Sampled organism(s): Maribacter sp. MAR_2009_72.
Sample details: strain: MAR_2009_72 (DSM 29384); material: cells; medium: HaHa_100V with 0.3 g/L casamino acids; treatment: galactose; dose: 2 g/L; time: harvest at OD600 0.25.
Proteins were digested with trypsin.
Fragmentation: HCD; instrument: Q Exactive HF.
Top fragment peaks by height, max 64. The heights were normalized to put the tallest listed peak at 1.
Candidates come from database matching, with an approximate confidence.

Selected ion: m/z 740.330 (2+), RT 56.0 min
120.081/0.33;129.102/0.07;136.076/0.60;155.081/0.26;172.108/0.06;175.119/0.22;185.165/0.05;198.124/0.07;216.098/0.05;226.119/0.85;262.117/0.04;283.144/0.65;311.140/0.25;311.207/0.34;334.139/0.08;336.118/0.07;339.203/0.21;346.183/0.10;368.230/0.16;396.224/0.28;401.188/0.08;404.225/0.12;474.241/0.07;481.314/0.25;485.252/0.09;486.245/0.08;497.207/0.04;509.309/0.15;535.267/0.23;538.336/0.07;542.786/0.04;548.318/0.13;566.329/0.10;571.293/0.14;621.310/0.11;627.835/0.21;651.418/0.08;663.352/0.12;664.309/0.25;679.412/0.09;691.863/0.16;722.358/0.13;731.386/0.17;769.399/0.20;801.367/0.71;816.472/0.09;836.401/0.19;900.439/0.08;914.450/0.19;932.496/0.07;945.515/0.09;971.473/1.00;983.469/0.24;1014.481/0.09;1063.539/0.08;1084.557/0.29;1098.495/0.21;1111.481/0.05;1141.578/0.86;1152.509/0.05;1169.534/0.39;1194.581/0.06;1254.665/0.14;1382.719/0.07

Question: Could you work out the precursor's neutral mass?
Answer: The neutral mass is 1478.645 Da, from (m/z − 1.00728) × 2.

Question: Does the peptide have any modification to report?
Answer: No reportable modification.

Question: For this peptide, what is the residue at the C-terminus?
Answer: Arginine (R)

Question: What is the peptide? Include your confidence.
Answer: YFADFNTFQGNR
Estimated confidence: 90%
Alternative assignments: nothing close

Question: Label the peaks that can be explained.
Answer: 120.081 [F immonium]; 136.076 [Y immonium]; 175.119 [y1]; 283.144 [a2]; 311.140 [b2]; 334.139 [internal FAD]; 346.183 [y3]; 474.241 [y4]; 497.207 [b4]; 621.310 [y5]; 722.358 [y6]; 836.401 [y7]; 983.469 [y8]; 1098.495 [y9]; 1152.509 [y10-NH3]; 1169.534 [y10]

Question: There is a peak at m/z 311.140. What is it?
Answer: For m/z 311.140, the assignment is b2: the first 2 residues (YF), charge 1+.

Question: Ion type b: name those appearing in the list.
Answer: b2 and b4.